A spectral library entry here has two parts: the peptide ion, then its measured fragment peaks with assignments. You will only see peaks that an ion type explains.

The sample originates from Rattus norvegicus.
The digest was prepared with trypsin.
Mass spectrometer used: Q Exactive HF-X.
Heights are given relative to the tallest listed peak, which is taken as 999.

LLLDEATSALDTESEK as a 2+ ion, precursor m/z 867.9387
[
[229.120,465] [LD internal]
[358.160,453] [LDE internal]
[363.190,380] [y3]
[429.200,269] [LDEA internal]
[455.290,135] [b4]
[492.230,195] [y4]
[593.280,701] [y5]
[708.300,559] [y6]
[821.390,512] [y7]
[892.430,496] [y8]
[979.460,794] [y9]
[1062.490,169] [y10-H2O]
[1080.510,999] [y10]
[1133.540,106] [y11-H2O]
[1151.540,718] [y11]
[1262.580,107] [y12-H2O]
[1280.590,313] [y12]
[1377.600,138] [y13-H2O]
[1395.610,718] [y13]
[1508.700,425] [y14]
]
Reliability: 0.99

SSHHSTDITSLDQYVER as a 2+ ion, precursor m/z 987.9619
[
[225.100,195] [SH internal]
[294.120,335] [b3-H2O]
[312.130,768] [b3]
[441.170,131] [HSTD internal]
[449.190,538] [b4]
[518.210,111] [b5-H2O]
[536.220,291] [b5]
[566.290,91] [y4]
[694.350,686] [y5]
[752.300,296] [b7]
[809.380,144] [y6]
[823.400,224] [y14-H2O++]
[823.890,168] [y14-NH3++]
[832.400,392] [y14++]
[865.380,129] [b8]
[891.920,112] [y15-H2O++]
[900.930,239] [y15++]
[922.460,105] [y7]
[978.960,253] [parent-H2O++]
[979.460,335] [parent-H2O++ 13C]
[1009.490,257] [y8]
[1110.540,396] [y9]
[1223.630,426] [y10]
[1281.570,95] [b12]
[1338.650,244] [y11]
[1439.700,407] [y12]
[1508.720,79] [y13-H2O]
[1526.730,999] [y13]
[1663.790,344] [y14]
]
Reliability: 0.99

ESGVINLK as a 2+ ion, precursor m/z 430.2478
[
[244.130,59] [SGV internal]
[260.200,363] [y2]
[270.180,53] [GVI internal]
[293.700,45] [y5++]
[327.200,49] [VIN internal]
[341.220,100] [INL internal]
[355.160,100] [b4-H2O]
[357.210,217] [y3-NH3]
[374.240,553] [y3]
[384.220,68] [GVIN internal]
[470.300,71] [y4-NH3]
[487.320,999] [y4]
[586.390,128] [y5]
[643.410,283] [y6]
[730.440,67] [y7]
]
Reliability: 0.99

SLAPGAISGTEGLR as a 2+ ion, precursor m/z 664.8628
[
[201.120,629] [b2]
[226.120,698] [APG internal]
[254.150,38] [b3-H2O]
[339.200,151] [LAPG internal]
[345.220,154] [y3]
[408.230,61] [b5-H2O]
[426.230,51] [b5]
[497.270,41] [b6]
[520.280,47] [y11-H2O++]
[529.290,710] [y11++]
[564.800,45] [y12++]
[575.310,63] [y5]
[632.340,317] [y6]
[701.360,44] [y7-H2O]
[719.370,999] [y7]
[832.450,432] [y8]
[903.490,209] [y9]
[960.510,521] [y10]
[1057.560,727] [y11]
[1128.600,99] [y12]
]
Reliability: 0.99